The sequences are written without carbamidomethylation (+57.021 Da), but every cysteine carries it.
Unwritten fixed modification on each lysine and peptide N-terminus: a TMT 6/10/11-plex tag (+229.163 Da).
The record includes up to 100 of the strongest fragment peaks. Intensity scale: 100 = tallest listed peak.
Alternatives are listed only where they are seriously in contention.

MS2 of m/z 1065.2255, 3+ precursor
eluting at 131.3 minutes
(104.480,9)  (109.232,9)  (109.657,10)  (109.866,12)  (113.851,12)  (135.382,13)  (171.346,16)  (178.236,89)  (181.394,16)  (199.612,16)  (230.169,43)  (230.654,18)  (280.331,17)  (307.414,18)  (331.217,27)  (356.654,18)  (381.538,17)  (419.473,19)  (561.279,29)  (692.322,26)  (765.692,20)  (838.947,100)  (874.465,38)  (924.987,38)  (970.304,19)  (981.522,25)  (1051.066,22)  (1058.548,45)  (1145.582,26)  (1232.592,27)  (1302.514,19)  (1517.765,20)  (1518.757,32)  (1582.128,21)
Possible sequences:
* TITSQWKEEDATLSSPAVVMPTMGR (prob. 90%)
Modified residues: only the fixed ones
Elemental formula: C133[13C]8H231N33[15N]2O44S2
Calculated mass: 3192.6565 Da
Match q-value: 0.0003
Order not fixed by the main ion series: I2-D10, P16-V19, P21-R25
Explained peaks: 230.169 [whole tag] | 331.217 [b1] | 561.279 [y5] | 692.322 [y6] | 838.947 [b10++] | 874.465 [b11++] | 924.987 [b12++] | 981.522 [b13++] | 1058.548 [y10] | 1145.582 [y11] | 1517.765 [y15] | 1518.757 [y15 iso1]

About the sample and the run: organism=Felis catus. Experimental condition: material: kidney cortex. The proteins had been digested by trypsin. The instrument was Orbitrap Fusion Lumos.